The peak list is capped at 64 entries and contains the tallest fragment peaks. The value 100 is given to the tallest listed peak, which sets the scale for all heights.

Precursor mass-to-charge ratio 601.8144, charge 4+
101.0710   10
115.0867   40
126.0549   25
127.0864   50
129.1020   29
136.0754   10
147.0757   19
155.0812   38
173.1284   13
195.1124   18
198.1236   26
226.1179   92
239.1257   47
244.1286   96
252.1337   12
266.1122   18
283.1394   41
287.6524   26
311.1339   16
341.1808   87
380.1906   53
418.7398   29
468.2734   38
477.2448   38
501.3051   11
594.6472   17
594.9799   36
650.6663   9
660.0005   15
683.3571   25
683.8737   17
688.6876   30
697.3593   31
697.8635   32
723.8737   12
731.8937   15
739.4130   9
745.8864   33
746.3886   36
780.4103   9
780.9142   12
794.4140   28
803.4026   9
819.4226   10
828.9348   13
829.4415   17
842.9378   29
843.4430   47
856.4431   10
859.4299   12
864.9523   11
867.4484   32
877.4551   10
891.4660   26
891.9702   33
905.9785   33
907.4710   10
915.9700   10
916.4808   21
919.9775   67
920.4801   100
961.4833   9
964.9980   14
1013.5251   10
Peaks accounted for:
- y1, 147.0757
- y2, 244.1286
- y3, 341.1808
- y12^2, 697.8635
- y16^2, 867.4484
- y17^2, 915.9700
- b2, 226.1179
- b3, 283.1394
- b4, 380.1906
- b5, 477.2448
- b20^3, 688.6876
- b3-NH3, 266.1122
- a2, 198.1236
- internal-GPP, 252.1337
- imm. Q, 101.0710
Top hit: PQGPPPPPQGGRPHRPPQGQPPQ
Confidence in the match: highly likely
Other contenders: none close
Formula: C106H162N36O29
Mass error: -1.0 ppm
Explained intensity: 33%
Bond coverage: 10 of 22

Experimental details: Organisms in this study: Mycobacterium tuberculosis and Homo sapiens. Recorded for this sample: extract: FASP tryptic digest. Protein cleavage by trypsin. Tandem mass spectra were obtained on Q Exactive by means of HCD fragmentation.